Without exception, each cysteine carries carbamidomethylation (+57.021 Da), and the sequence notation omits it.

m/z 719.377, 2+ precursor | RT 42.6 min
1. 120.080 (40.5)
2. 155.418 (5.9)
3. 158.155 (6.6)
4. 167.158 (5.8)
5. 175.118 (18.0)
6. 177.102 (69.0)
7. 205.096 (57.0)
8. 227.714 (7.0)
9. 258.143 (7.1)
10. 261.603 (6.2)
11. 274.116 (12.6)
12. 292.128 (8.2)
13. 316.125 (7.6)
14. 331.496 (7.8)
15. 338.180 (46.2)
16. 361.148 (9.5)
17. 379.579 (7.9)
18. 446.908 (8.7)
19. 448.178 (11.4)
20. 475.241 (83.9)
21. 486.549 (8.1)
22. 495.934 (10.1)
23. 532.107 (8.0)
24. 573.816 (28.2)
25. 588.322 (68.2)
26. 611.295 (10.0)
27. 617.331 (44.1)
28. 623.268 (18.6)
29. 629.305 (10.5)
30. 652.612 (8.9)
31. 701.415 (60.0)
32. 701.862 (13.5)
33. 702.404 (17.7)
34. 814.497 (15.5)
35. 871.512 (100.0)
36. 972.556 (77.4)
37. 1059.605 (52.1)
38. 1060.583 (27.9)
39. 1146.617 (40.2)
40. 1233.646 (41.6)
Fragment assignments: 871.512 (y7); 475.241 (y3); 972.556 (y8); 177.102 (a2); 588.322 (y4); 701.415 (y5); 205.096 (b2); 1059.605 (y9); 338.180 (y2); 617.331 (y11²⁺); 1233.646 (y11); 120.080 (F immonium); 1146.617 (y10); 573.816 (y10²⁺); 175.118 (y1); 814.497 (y6); 274.116 (b3-H2O); 448.178 (b5-H2O); 361.148 (b4-H2O); 292.128 (b3)
Shortlist:
1) GFSSSTGLIIHYR	0.99
PTMs: none; Molecular formula: C65H100N18O19; Intensity explained: 81%; Bond coverage: 11 of 12

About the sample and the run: Sampled organism(s): Homo sapiens. Peptides were produced with trypsin as the protease. The method of fragmentation was HCD.